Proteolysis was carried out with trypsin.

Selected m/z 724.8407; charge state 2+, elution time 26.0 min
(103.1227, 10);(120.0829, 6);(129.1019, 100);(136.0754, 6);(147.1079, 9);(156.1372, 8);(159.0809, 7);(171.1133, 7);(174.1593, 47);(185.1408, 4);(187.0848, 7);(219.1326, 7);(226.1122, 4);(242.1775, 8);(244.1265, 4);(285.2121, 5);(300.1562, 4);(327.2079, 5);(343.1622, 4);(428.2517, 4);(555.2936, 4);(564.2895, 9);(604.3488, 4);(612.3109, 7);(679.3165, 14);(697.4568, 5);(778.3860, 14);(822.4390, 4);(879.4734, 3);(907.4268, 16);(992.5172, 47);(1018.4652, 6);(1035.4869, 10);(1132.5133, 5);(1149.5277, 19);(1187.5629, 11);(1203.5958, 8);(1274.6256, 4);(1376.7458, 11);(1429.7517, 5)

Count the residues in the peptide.
Its length is 12 residues.

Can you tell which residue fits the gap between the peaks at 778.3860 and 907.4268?
The difference is 129.0408, which corresponds to glutamate (E), residue mass 129.0426.

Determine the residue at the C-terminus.
Residue: arginine (R).

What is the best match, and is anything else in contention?
DAINQEVDQFNR
Confidence in the match: 0.99
Close rivals: none in contention

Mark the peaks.
120.08 is imm(F) | 300.16 is b3 | 343.16 is int VDQ | 564.29 is y4 | 679.32 is y5 | 778.39 is y6 | 907.43 is y7 | 1018.47 is y8-NH3 | 1035.49 is y8 | 1132.51 is y9-NH3 | 1149.53 is y9